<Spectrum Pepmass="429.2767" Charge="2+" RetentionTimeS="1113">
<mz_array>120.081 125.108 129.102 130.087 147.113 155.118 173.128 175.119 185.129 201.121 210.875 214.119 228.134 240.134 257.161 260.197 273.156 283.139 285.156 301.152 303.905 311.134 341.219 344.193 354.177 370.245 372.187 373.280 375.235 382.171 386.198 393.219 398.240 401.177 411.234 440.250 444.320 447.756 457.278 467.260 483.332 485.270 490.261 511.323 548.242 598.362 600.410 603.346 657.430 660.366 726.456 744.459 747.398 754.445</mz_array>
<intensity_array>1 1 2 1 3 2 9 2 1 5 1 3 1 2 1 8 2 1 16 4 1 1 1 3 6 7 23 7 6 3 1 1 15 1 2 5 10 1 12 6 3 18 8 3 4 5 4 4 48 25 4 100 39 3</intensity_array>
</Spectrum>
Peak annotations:
| m/z | ion |
|---|---|
| 147.113 | y1+ |
| 260.197 | y2+ |
| 373.280 | y3+ |
| 444.320 | y4+ |
| 600.410 | y6+ |
| 657.430 | y7+ |
| 744.459 | y8+ |
| 201.121 | b2+ |
| 485.270 | b6+ |
| 598.362 | b7+ |
| 129.102 | y1-H2O+ |
| 130.087 | y1-NH3+ |
| 726.456 | y8-H2O+ |
| 240.134 | b3-H2O+ |
| 467.260 | b6-H2O+ |
| 173.128 | a2+ |
| 457.278 | a6+ |
| 185.129 | AI internal |
| 214.119 | GGV internal |
| 228.134 | GVA internal |
| 285.156 | GGVA internal |
| 301.152 | SGGV internal |
| 341.219 | GVAI internal |
Top candidate: LSGGVAIIK (99%)
Theoretical neutral mass: 856.5382 Da | Mass error: +0.7 ppm | Bonds covered: 7 of 8 | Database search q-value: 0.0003 | Measured neutral mass: 856.539 Da

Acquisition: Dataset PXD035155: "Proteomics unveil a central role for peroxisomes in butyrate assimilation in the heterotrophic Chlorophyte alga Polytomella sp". Biological source: Polytomella sp. SAG 198.80. Sample conditions: strain: SAG 198.80; material: cells; medium: HBP medium with butyrate (1 gC/L); time: exponential growth phase. Enzyme used for proteolysis: trypsin. The mass spectrometer was Q Exactive HF.